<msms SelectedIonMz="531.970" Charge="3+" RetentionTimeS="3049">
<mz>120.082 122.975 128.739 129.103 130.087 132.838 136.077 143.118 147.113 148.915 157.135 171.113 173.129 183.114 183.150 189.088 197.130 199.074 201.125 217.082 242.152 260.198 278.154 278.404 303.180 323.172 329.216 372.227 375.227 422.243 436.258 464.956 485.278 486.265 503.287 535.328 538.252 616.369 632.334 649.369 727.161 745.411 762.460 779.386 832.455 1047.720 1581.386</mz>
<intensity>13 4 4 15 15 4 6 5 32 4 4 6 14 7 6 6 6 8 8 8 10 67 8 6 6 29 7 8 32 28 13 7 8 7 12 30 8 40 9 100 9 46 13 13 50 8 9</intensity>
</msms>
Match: LPGPAVNLSEIQN[+0.9840]IK
Certainty: very high
Modifications: deamidation on N13; Formula: C71H120N18O23; Bond coverage: 10 of 14; Protein: Small muscular protein (SMPX, Q9UHP9); Organism: Homo sapiens; Neutral mass: 1592.888 Da; Residues whose order the peaks leave open: L1-A5
Peak annotations: 129.103 -> y1-H2O, 130.087 -> y1-NH3, 143.118 -> internal-AV-CO, 147.113 -> y1, 171.113 -> internal-AV, 173.129 -> internal-LS-CO, 183.114 -> internal-LS-H2O, 183.150 -> a2, 189.088 -> internal-SE-CO, 199.074 -> internal-SE-H2O, 201.125 -> internal-LS, 217.082 -> internal-SE, 242.152 -> internal-IQ, 260.198 -> y2, 323.172 -> internal-PGPA, 375.227 -> y3, 422.243 -> internal-PGPAV, 436.258 -> b5, 485.278 -> y4-H2O, 486.265 -> y4-NH3, 503.287 -> y4, 535.328 -> b6, 616.369 -> y5, 649.369 -> b7, 745.411 -> y6, 762.460 -> b8, 832.455 -> y7

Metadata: Species: Homo sapiens. Proteins were digested with trypsin. Ions fragmented via HCD.